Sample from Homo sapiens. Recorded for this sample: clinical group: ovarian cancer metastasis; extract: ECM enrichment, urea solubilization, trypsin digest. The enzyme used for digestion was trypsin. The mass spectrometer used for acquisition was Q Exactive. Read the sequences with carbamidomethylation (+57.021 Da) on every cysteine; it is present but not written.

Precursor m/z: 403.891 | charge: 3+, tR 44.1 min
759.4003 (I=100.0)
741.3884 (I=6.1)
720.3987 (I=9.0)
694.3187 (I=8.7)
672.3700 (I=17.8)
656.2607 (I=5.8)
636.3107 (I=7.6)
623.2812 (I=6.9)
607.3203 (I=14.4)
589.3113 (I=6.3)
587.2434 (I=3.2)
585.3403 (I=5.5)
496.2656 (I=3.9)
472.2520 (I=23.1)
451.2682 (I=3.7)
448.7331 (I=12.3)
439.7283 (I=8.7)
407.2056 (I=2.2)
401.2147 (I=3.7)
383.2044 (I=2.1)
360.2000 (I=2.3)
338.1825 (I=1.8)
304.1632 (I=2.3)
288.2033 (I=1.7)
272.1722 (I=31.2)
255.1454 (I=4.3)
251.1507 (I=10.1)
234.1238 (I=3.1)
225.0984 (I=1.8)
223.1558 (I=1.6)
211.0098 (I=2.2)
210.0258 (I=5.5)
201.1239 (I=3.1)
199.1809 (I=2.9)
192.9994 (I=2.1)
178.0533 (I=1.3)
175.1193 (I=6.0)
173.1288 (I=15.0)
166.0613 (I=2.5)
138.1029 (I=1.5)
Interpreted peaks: 175.1193 -> y1+ +R, 272.1722 -> y2+ +P, 401.2147 -> y3+ +E, 472.2520 -> y4+ +A, 585.3403 -> y5+ +L, 672.3700 -> y6+ +S, 759.4003 -> y7+ +S, 448.7331 -> y8++ +H, 201.1239 -> b2+ +SI, 451.2682 -> b4+ +IH, 255.1454 -> y2-NH3+, 383.2044 -> y3-H2O+, 741.3884 -> y7-H2O+, 439.7283 -> y8-H2O++, 496.2656 -> y9-H2O++, 607.3203 -> b6-H2O+, 304.1632 -> b6-H2O++, 720.3987 -> b7-H2O+, 173.1288 -> a2+, 223.1558 -> internal-IH-CO, 225.0984 -> internal-HS, 251.1507 -> internal-IH, 338.1825 -> internal-IHS
Interpretation: SIIHSSLAEPR
Match probability: 99%
Mods: none
Monoisotopic mass: 1208.6513 Da
Intensity explained: 81%
Cleavages seen: 9 of 10
Protein: Fatty acid synthase (FASN, P49327)
Protein positions: 2495-2505
Species: Homo sapiens
Cleavage: one end was not made by the enzyme
Order taken from the database: S1-I2